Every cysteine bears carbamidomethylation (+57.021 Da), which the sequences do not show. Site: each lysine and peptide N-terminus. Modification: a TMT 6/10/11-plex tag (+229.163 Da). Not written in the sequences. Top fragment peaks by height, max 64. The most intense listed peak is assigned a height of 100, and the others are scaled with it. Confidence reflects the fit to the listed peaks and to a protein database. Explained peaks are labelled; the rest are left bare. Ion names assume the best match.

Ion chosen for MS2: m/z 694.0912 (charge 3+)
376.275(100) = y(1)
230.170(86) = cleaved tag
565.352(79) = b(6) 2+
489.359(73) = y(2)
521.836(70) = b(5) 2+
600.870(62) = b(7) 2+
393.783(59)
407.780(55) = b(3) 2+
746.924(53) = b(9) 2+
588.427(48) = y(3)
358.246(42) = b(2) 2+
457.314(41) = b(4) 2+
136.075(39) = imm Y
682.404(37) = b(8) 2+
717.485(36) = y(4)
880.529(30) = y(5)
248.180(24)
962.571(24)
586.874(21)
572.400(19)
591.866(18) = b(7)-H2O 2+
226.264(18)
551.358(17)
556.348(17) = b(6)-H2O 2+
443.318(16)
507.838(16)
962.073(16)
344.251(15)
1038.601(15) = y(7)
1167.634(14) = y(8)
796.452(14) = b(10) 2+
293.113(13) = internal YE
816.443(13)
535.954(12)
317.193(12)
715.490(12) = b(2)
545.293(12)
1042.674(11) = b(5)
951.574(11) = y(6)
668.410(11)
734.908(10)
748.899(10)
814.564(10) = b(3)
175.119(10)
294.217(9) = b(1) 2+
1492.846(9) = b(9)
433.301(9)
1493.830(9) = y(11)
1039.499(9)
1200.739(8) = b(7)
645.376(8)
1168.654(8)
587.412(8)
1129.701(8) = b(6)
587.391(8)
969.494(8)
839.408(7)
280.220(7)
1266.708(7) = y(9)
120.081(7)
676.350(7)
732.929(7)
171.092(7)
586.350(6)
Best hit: KQVVESAYEVIK
Certainty: 99%
Competing matches: -
PTMs: only the fixed ones | Precursor error: -1.5 ppm | Matched intensity: 70% | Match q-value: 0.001 | Source protein: L-lactate dehydrogenase A chain (LDHA, P00338) | Residues: 232-243 | Organism: Homo sapiens | Observed mass: 2079.252 Da | Termini: one end was not made by the enzyme | Order taken from the database: none

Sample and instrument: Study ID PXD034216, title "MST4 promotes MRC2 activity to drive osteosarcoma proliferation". Taxonomy: Homo sapiens. Conditions of this sample: strain: SaOS-2; material: osteosarcoma cells; tmt mix: MST4 overexpression and empty vector control, three replicates each. Proteolytic enzyme: trypsin. Spectra from Orbitrap Fusion, fragmentation method HCD.